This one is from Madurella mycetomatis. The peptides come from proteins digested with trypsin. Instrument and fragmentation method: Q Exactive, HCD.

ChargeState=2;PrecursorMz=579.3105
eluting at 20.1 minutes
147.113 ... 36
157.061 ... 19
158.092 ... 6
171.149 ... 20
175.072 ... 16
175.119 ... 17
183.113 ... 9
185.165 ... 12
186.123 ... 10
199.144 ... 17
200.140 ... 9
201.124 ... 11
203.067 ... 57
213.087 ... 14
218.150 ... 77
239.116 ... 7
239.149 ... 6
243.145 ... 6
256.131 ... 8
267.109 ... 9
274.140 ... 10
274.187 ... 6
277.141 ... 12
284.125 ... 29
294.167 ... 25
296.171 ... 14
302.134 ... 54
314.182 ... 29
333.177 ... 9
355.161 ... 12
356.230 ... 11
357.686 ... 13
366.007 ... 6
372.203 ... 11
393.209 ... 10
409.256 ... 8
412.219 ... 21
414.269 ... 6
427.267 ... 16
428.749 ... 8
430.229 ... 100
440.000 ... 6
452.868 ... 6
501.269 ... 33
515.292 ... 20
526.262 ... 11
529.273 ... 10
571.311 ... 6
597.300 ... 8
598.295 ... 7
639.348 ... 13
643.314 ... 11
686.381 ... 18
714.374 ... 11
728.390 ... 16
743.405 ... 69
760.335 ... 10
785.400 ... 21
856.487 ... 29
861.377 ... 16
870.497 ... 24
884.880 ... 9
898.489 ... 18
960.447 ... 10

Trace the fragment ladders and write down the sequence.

For the precursor at m/z 579.3105 in charge state 2+, the neutral mass is 1156.606 Da.

Reading the y ions from the C-terminus, with water plus a proton (19.018) as the start:
y1 147.113: +128.095 = K
y2 218.150: +71.037 = A
y3 333.177: +115.027 = D
y4 430.229: +97.052 = P
y5 501.269: +71.040 = A
y7 686.381: +185.112 = a mass that would fit G + K
y8 743.405: +57.024 = G
y9 856.487: +113.082 = L/I
From the final y ion to the whole peptide (MH+): 301.13 = an unread stretch

The b ladder begins at 1.007 (a proton) and is read from the N-terminus:
b2 203.067: +202.060 = a mass that would fit A + M, or D + S
b3 302.134: +99.067 = V
b? 728.390: +426.256 = an unread stretch

Sequence with mass gaps: <gap 202.060>VLG<gap 185.112>APDAK. Each L may be isoleucine.

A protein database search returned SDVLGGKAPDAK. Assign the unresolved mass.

The gap of 202.060 is SD, calculated 202.059.
The gap of 185.112 is GK, calculated 185.116.
Its calculated mass is 1156.609 Da, and the precursor gives 1156.606.

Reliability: confident, 99%
Peaks accounted for: {"y1": 147.113, "a2": 175.072, "internal-GK": 186.123, "y2-H2O": 200.140, "y2-NH3": 201.124, "b2": 203.067, "internal-PD": 213.087, "y2": 218.150, "internal-GGK": 243.145, "a3": 274.140, "b3-H2O": 284.125, "b3": 302.134, "internal-GGKA": 314.182, "y3": 333.177, "internal-APDA": 355.161, "internal-LGGK": 356.230, "y8++": 372.203, "y4-H2O": 412.219, "y9++": 428.749, "y4": 430.229, "y5": 501.269, "b7-H2O": 639.348, "y7": 686.381, "b8": 728.390, "y8": 743.405, "y9": 856.487}